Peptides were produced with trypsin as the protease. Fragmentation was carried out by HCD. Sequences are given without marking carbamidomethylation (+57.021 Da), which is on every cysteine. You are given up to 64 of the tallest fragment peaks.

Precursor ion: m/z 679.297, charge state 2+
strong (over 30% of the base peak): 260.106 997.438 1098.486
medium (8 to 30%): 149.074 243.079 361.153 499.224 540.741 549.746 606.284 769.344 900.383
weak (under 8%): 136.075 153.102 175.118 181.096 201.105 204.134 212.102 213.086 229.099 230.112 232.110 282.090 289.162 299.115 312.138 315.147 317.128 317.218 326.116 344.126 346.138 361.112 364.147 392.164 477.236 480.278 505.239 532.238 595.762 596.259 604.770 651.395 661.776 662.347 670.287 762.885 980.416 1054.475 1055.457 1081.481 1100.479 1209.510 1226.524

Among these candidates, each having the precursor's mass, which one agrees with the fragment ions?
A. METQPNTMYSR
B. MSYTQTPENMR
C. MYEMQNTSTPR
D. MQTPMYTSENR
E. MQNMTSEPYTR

D
A count of matched b and y ions gives 2 for A, 2 for B, 3 for C, 12 for D and 5 for E.

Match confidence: 99%
Fragment annotation: 997.438 y8; 260.106 b2; 1098.486 y9; 361.153 b3; 769.344 y6; 540.741 y9-H2O(2+); 606.284 y5; 499.224 y8(2+); 900.383 y7; 243.079 b2-NH3; 549.746 y9(2+); 289.162 y2; 505.239 y4; 344.126 b3-NH3; 230.112 int. QT; 670.287 precursor-H2O(2+); 229.099 int. PM; 201.105 int. PM-CO; 980.416 y8-NH3; 136.075 imm Y; 212.102 int. QT-H2O; 1209.510 y10-NH3; 175.118 y1; 604.770 y10-H2O(2+); 232.110 a2; 392.164 int. PMY